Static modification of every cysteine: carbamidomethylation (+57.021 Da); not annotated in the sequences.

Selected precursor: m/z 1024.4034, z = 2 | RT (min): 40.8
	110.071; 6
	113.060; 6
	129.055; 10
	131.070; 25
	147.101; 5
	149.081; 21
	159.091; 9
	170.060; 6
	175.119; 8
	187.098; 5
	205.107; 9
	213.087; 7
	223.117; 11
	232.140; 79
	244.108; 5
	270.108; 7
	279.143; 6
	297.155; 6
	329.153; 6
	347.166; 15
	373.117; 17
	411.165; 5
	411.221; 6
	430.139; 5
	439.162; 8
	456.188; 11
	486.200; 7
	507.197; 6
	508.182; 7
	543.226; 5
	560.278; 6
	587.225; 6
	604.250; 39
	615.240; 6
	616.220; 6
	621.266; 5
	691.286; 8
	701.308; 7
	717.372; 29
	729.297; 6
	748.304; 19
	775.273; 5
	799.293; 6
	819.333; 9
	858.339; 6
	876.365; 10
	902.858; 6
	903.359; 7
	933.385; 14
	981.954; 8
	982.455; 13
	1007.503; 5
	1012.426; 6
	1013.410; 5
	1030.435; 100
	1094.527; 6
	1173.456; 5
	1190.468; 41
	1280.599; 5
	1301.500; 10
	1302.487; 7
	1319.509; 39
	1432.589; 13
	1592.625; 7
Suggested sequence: WGPDCIECPGGAGSPCN[+0.9840]GR
Probability: 99%
Formula: C82H122N26O30S3 | Precursor error: -2.9 ppm | Explained intensity: 70% | Bonds covered: 16 of 18 | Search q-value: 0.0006 | Protein match: Stabilin-2 (STAB2, Q8WWQ8) | Taxon: Homo sapiens | Residues the ladder does not order: W1-G2, P3-D4
Labelled peaks:
y1 175.119
y2 232.140
y3 347.166
y4 507.197
y5 604.250
y6 691.286
y7 748.304
y8 819.333
y9 876.365
y10 933.385
y11 1030.435
y12 1190.468
y13 1319.509
y14 1432.589
y15 1592.625
y17²⁺ 902.858
b2 244.108
b4 456.188
b5 616.220
b6 729.297
b7 858.339
y5-NH3 587.225
y11-H2O 1012.426
y11-NH3 1013.410
y13-H2O 1301.500
y13-NH3 1302.487
a6 701.308
internal PD 213.087
internal GPD 270.108
internal PDC 373.117
internal GPDC 430.139
internal PDCI 486.200
internal PDCIE 615.240
internal PDCIEC 775.273
imm W 159.091
y17²⁺+i 903.359

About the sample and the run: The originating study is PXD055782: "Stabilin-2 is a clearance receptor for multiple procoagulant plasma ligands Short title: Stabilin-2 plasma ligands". The sample derives from Homo sapiens. The digestion used trypsin. For these measurements the instrument was Q Exactive and fragmentation was done by HCD.